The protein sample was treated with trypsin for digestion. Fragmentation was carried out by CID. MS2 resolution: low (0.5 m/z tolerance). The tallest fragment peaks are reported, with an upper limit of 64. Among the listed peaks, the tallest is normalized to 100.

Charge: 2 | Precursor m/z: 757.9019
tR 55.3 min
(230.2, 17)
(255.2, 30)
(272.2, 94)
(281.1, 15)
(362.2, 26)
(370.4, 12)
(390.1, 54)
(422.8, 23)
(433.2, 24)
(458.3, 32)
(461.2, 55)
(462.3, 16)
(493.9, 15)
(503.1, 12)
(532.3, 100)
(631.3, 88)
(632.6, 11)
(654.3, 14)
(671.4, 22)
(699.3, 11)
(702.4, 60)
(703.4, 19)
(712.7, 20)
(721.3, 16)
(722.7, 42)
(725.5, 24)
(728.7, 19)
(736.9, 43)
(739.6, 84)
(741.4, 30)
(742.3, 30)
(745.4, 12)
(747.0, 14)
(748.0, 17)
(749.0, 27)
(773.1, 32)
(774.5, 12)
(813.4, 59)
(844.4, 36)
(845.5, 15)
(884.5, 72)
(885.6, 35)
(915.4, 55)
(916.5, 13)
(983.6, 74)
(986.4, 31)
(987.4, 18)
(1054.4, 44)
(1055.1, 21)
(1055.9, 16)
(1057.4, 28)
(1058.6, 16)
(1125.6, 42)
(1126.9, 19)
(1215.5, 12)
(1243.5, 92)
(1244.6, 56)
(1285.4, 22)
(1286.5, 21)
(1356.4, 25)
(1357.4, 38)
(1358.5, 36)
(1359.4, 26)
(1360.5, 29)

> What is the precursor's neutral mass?
1513.789 Da, the result of (m/z minus 1.00728) times 2.

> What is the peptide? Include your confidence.
[TMT6plex]-C[Carbamidomethyl]AAVAAAAAAGEPR
Confidence: very strong, 99%

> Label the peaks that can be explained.
272.2 = y(2) | 362.2 = a(1) | 390.1 = b(1) | 433.2 = a(2) | 458.3 = y(4) | 461.2 = b(2) | 462.3 = b(2) iso1 | 532.3 = b(3) | 631.3 = b(4) | 654.3 = y(7)-NH3 | 671.4 = y(7) | 702.4 = b(5) | 703.4 = b(5) iso1 | 742.3 = y(8) | 745.4 = a(6) | 749.0 = p-H2O++ | 813.4 = y(9) | 844.4 = b(7) | 845.5 = b(7) iso1 | 884.5 = y(10) | 885.6 = y(10) iso1 | 915.4 = b(8) | 916.5 = b(8) iso1 | 983.6 = y(11) | 986.4 = b(9) | 987.4 = b(9) iso1 | 1054.4 = y(12) | 1057.4 = b(10) | 1058.6 = b(10) iso1 | 1125.6 = y(13) | 1243.5 = b(12) | 1244.6 = b(12) iso1

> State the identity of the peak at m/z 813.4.
m/z 813.4 is identified as y(9), representing the last 9 residues (AAAAAGEPR), charge 1+.

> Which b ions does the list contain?
b1, b2, b3, b4, b5, b7, b8, b9, b10 and b12.

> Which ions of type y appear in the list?
y2, y4, y7, y8, y9, y10, y11, y12 and y13.

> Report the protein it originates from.
Inositol-trisphosphate 3-kinase A (ITPKA, P23677, Homo sapiens), residues 42 to 55; number of other genes with the same peptide: 1.